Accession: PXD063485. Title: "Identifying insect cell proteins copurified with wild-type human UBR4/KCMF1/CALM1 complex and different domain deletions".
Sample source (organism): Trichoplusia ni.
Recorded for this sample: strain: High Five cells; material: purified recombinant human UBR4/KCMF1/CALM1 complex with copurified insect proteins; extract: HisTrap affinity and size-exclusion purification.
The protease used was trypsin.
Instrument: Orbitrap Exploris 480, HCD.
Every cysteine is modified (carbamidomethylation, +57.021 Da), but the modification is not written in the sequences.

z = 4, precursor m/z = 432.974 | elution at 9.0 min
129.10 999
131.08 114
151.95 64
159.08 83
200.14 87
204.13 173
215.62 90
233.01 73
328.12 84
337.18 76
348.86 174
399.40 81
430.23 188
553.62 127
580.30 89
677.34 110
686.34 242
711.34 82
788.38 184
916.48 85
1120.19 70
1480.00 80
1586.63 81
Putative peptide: ASAKPDDKKDDKPEGK
Confidence: 0.99
Monoisotopic mass: 1727.8690 Da
Explained intensity: 81%
Backbone bonds with an ion: 9 of 15
From protein: Zinc finger RNA-binding protein isoform X1 (LOC113503285, A0A7E5WJM6)
Residues: 585-600
Species: Trichoplusia ni
Observed mass: 1727.867 Da
Ion assignments:
m/z 204.13: y2+ +GK
m/z 430.23: y4+ +PE
m/z 215.62: y4++
m/z 337.18: y6++ +DK
m/z 788.38: y7+ +D
m/z 916.48: y8+ +K
m/z 348.86: y9+++ +K
m/z 580.30: y10++ +D
m/z 686.34: y12++ +PD
m/z 159.08: b2+ +AS
m/z 129.10: y1-H2O+
m/z 677.34: y12-H2O++
m/z 131.08: a2+
m/z 200.14: int(AK)
m/z 328.12: int(PDD)